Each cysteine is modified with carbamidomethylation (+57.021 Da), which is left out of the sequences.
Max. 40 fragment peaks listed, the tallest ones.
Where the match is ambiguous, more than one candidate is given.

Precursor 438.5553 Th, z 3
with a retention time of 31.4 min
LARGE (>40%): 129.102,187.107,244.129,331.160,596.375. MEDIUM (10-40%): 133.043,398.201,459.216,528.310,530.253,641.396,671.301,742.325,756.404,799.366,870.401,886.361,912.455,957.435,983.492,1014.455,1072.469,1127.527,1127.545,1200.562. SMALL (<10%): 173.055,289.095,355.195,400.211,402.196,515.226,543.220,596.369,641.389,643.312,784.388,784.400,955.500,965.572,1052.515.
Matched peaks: none
Call: unknown

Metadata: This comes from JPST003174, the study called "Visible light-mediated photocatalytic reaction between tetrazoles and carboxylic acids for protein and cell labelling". The digest was prepared with trypsin. These are HCD spectra.